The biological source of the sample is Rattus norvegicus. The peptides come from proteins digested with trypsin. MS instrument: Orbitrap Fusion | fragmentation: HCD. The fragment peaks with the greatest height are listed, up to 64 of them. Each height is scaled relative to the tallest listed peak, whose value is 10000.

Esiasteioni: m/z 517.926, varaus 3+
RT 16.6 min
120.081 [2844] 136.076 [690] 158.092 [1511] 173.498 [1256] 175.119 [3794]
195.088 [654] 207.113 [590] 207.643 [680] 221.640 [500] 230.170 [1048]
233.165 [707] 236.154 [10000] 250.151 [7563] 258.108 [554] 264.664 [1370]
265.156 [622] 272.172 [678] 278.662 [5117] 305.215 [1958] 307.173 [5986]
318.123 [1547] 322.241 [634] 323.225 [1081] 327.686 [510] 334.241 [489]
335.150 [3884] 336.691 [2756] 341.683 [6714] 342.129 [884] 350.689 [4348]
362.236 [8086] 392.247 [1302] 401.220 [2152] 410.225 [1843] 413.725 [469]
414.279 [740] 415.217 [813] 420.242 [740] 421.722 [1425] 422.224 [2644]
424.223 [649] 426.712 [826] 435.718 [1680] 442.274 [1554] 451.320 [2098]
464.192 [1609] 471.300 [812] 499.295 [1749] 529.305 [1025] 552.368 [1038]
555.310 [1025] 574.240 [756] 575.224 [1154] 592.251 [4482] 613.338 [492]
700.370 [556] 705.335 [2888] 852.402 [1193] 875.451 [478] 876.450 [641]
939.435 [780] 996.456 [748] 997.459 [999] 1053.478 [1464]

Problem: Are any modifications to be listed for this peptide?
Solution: Yes, modified as follows: a TMTpro tag on the N-terminus and carbamidomethylation on C10.

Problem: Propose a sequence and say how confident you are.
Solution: (tmtpro)-GHGGSFIQEC(cam)R
How sure: 0.99

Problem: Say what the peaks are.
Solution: 120.081 = immonium F; 158.092 = y1-NH3+; 175.119 = y1+; 195.088 = HG internal; 250.151 = b2++; 258.108 = QE internal; 278.662 = b3++; 305.215 = whole tag; 307.173 = b4++; 318.123 = y2-NH3+; 334.241 = a1+; 335.150 = y2+; 341.683 = b5-H2O++; 350.689 = b5++; 362.236 = b1+; 415.217 = b6-H2O++; 424.223 = b6++; 464.192 = y3+; 471.300 = a2+; 499.295 = b2+; 574.240 = y4-H2O+; 575.224 = y4-NH3+; 592.251 = y4+; 613.338 = b4+; 700.370 = b5+; 705.335 = y5+; 852.402 = y6+; 939.435 = y7+; 996.456 = y8+; 1053.478 = y9+

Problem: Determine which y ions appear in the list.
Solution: y1, y2, y3, y4, y5, y6, y7, y8 and y9.

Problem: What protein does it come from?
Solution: Prickle planar cell polarity protein 2 (Prickle2, A0ABK0LLG8), residues 459 to 469.

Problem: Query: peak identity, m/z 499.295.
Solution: The signal at m/z 499.295 corresponds to b2+, namely the first 2 residues (GH), charge 1+.